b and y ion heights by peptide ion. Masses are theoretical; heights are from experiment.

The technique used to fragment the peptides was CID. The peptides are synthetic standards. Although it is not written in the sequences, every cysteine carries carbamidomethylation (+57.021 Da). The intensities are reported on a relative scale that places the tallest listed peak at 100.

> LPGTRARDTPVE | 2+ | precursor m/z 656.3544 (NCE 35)
211.144[1%] [b2]
247.129[5%] [y2]
268.166[1%] [b3]
344.182[10%] [y3]
358.682[1%] [y6++]
369.213[5%] [b4]
376.730[5%] [b7++]
394.201[1%] [y7++]
434.243[100%] [b8++]
445.229[60%] [y4]
472.251[1%] [y8++]
484.767[7%] [b9++]
522.775[2%] [y9++]
525.314[7%] [b5]
533.294[4%] [b10++]
551.286[10%] [y10++]
560.256[6%] [y5]
582.828[27%] [b11++]
596.352[3%] [b6]
599.812[11%] [y11++]
716.357[1%] [y6]
752.453[4%] [b7]
787.394[8%] [y7]
867.480[46%] [b8]
943.496[1%] [y8]
968.527[1%] [b9]
1044.543[1%] [y9]
1065.580[1%] [b10]
1101.565[1%] [y10]
1164.648[1%] [b11]
1198.617[1%] [y11]

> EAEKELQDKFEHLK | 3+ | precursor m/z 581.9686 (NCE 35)
199.132[1%] [y3++]
201.087[3%] [b2]
260.197[10%] [y2]
263.653[1%] [y4++]
294.137[1%] [b5++]
330.130[3%] [b3]
337.187[7%] [y5++]
350.679[1%] [b6++]
397.256[12%] [y3]
401.235[29%] [y6++]
458.748[8%] [y7++]
522.777[3%] [y8++]
526.298[8%] [y4]
536.269[3%] [b9++]
579.319[1%] [y9++]
587.267[3%] [b5]
609.804[2%] [b10++]
643.841[14%] [y10++]
673.367[34%] [y5]
674.325[18%] [b11++]
700.351[5%] [b6]
707.888[13%] [y11++]
742.854[39%] [b12++]
772.409[23%] [y12++]
799.396[100%] [b13++]
801.462[6%] [y6]
807.928[3%] [y13++]
828.410[3%] [b7]
916.489[9%] [y7]
943.437[7%] [b8]
1044.547[1%] [y8]
1071.532[1%] [b9]
1157.631[1%] [y9]
1218.600[1%] [b10]
1286.674[1%] [y10]
1347.643[1%] [b11]

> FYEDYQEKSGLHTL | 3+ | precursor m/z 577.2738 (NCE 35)
233.150[1%] [y2]
242.150[1%] [y4++]
270.661[1%] [y5++]
311.139[19%] [b2]
314.177[1%] [y6++]
370.208[1%] [y3]
378.224[1%] [y7++]
440.182[3%] [b3]
442.745[1%] [y8++]
483.293[1%] [y4]
506.775[1%] [y9++]
540.314[4%] [y5]
552.238[1%] [b8++]
555.209[3%] [b4]
588.306[6%] [y10++]
595.754[1%] [b9++]
624.264[1%] [b10++]
627.346[3%] [y6]
645.820[16%] [y11++]
680.806[1%] [b11++]
710.341[100%] [y12++]
718.272[1%] [b5]
749.336[2%] [b12++]
755.441[1%] [y7]
791.873[34%] [y13++]
799.860[1%] [b13++]
846.330[1%] [b6]
884.484[1%] [y8]
975.373[1%] [b7]
1012.542[1%] [y9]
1103.468[1%] [b8]
1175.605[1%] [y10]
1190.500[1%] [b9]
1247.521[1%] [b10]
1360.606[1%] [b11]

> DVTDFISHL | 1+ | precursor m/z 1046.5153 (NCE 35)
316.150[1%] [b3]
356.193[46%] [y3]
431.177[9%] [b4]
469.277[19%] [y4]
578.246[32%] [b5]
616.345[44%] [y5]
691.330[27%] [b6]
731.372[16%] [y6]
778.362[28%] [b7]
832.420[27%] [y7]
915.421[100%] [b8]
931.488[38%] [y8]

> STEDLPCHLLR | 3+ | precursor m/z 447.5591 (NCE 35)
175.119[1%] [y1]
189.087[11%] [b2]
201.147[1%] [y3++]
269.677[1%] [y4++]
288.203[1%] [y2]
318.130[2%] [b3]
349.692[1%] [y5++]
398.218[19%] [y6++]
433.157[5%] [b4]
454.760[11%] [y7++]
512.274[15%] [y8++]
538.346[1%] [y4]
546.241[3%] [b5]
576.795[100%] [y9++]
583.779[1%] [b10++]
627.319[5%] [y10++]
643.293[1%] [b6]
698.377[1%] [y5]
795.429[1%] [y6]
940.383[1%] [b8]

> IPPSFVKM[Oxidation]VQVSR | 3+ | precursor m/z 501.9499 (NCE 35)
175.119[2%] [y1]
181.113[1%] [y3++]
211.144[8%] [b2]
245.143[1%] [y4++]
262.151[1%] [y2]
294.677[1%] [y5++]
308.197[1%] [b3]
361.219[1%] [y3]
368.195[1%] [y6++]
385.234[4%] [b7++]
395.229[1%] [b4]
432.242[10%] [y7++]
489.278[4%] [y4]
508.286[1%] [b9++]
542.297[1%] [b5]
555.310[2%] [y9++]
572.315[1%] [b10++]
588.346[1%] [y5]
598.826[5%] [y10++]
621.849[1%] [b11++]
641.366[1%] [b6]
647.353[100%] [y11++]
665.365[1%] [b12++]
695.879[7%] [y12++]
735.382[1%] [y6]
769.461[2%] [b7]
863.477[1%] [y7]
916.496[1%] [b8]
962.545[1%] [y8]

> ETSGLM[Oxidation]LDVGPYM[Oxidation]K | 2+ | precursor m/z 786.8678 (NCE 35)
294.148[4%] [y2]
318.130[1%] [b3]
375.151[1%] [b4]
413.194[1%] [y7++]
457.212[1%] [y3]
469.736[1%] [y8++]
488.235[3%] [b5]
543.254[3%] [y9++]
554.264[38%] [y4]
611.286[100%] [y5]
628.307[2%] [y11++]
635.271[5%] [b6]
671.823[30%] [y12++]
710.354[30%] [y6]
748.355[6%] [b7]
825.381[36%] [y7]
863.382[9%] [b8]
938.465[35%] [y8]
962.450[21%] [b9]
1019.471[13%] [b10]
1085.501[36%] [y9]
1116.524[1%] [b11]
1198.585[2%] [y10]
1255.606[4%] [y11]
1279.588[2%] [b12]
1342.638[2%] [y12]
1426.623[3%] [b13]
1443.686[1%] [y13]

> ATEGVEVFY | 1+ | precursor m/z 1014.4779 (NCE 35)
302.135[1%] [b3]
329.150[2%] [y2]
359.156[2%] [b4]
428.218[1%] [y3]
458.225[6%] [b5]
557.261[10%] [y4]
587.267[25%] [b6]
656.329[1%] [y5]
686.336[81%] [b7]
713.350[4%] [y6]
833.404[100%] [b8]
842.393[8%] [y7]
943.441[1%] [y8]